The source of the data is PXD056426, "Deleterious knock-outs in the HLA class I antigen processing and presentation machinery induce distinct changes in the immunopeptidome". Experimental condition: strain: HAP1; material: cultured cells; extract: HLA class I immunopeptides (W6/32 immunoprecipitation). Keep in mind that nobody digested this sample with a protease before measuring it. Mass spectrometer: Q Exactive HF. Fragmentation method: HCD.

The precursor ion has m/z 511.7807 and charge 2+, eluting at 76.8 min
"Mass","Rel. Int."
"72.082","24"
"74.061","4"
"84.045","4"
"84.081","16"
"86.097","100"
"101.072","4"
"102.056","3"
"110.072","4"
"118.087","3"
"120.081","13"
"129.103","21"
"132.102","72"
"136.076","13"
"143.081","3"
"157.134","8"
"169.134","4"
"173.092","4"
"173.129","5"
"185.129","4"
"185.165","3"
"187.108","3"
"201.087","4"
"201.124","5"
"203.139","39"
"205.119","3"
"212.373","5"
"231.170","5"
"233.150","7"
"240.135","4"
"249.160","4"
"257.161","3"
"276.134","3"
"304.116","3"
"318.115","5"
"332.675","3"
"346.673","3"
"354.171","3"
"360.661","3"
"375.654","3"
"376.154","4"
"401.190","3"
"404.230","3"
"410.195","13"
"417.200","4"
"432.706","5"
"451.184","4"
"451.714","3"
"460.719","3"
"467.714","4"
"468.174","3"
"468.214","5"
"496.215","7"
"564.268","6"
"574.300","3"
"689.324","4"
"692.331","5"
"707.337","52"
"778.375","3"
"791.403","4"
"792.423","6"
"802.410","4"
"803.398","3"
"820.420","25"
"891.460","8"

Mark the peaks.
132.102 = y1, 203.139 = y2, 257.161 = b2, 404.230 = b3, 707.337 = b6, 354.171 = b6^2+, 820.420 = b7, 891.460 = b8, 185.129 = y2-H2O, 240.135 = b2-NH3, 574.300 = b5-H2O, 689.324 = b6-H2O, 802.410 = b7-H2O, 803.398 = b7-NH3, 792.423 = a7, 276.134 = int QF, 304.116 = int TSD, 417.200 = int TSDI, 451.184 = int FTSD, 74.061 = immonium T, 84.045 = immonium Q-NH3, 84.081 = immonium K-NH3, 86.097 = immonium L/I, 101.072 = immonium Q, 120.081 = immonium F

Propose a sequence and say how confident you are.
KQFTSDIAL [very strong]

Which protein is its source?
Protein zyg-11 homolog B (ZYG11B, Q9C0D3), residues 248 to 256.